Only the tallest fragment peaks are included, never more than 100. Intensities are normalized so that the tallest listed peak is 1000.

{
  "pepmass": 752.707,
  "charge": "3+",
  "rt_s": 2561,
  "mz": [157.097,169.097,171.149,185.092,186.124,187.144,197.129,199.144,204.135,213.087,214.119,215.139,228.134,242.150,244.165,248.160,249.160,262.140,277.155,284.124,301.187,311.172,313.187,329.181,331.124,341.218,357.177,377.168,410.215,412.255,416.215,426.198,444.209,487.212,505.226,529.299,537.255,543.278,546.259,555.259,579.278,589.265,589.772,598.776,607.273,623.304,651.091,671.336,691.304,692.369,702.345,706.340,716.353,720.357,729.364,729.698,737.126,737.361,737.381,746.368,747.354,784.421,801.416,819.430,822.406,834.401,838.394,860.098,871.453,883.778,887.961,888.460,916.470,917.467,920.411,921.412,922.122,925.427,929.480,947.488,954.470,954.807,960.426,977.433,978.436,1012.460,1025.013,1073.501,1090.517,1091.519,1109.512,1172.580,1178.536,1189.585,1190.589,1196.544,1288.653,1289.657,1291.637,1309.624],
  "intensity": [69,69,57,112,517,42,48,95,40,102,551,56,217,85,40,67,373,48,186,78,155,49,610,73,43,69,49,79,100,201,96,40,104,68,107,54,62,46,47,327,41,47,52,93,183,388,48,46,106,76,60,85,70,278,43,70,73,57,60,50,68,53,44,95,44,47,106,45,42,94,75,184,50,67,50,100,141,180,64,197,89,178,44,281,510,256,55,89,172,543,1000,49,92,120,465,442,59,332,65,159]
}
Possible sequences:
- IYSDAGIVQISPSSTNPDYTK 0.99
Mods: none
Calculated mass: 2255.0958 Da
Bond coverage: 12 of 20
Source protein: ABC-type transporter, periplasmic component: HAAT family (livK2, Q0K7B6)
Residues: 138-158
Organism: Cupriavidus necator
Peak labels: y2 (248.160); y5 (623.304); y7 (838.394); y8 (925.427); y9 (1012.460); y10 (1109.512); y10++ (555.259); y11 (1196.544); y11++ (598.776); y12 (1309.624); b2 (277.155); b6 (607.273); b7 (720.357); b8 (819.430); b9 (947.488); y10-H2O++ (546.259); y11-H2O (1178.536); y11-H2O++ (589.772); b6-H2O (589.265); b7-H2O (702.345); b8-H2O (801.416); b9-H2O (929.480); a2 (249.160); a6 (579.278); AGI internal (242.150); QIS-H2O internal (311.172); QIS internal (329.181); SDAG internal (331.124); IVQ internal (341.218); DAGI internal (357.177); PSSTN internal (487.212)
Likely also present: NVVVIGTQWGDEGK (2+), giving y2 (204.135); b2 (214.119); b3 (313.187); b4 (412.255); y5 (505.226); y6 (691.304); y8 (920.411); y9 (977.433); y10 (1090.517); y11 (1189.585); y12 (1288.653)

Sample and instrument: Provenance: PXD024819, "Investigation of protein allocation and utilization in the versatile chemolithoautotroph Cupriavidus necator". Species sampled: Cupriavidus necator H16. Conditions of this sample: strain: H16 (DSM 428); genome: GCA_000009285.2; material: whole cells; setting: chemostat steady state; medium: minimal medium, ammonium limitation (fructose carbon source); dilution rate: 0.20 per hour. The peptides result from digestion with trypsin. MS instrument: Q Exactive HF | fragmentation: HCD.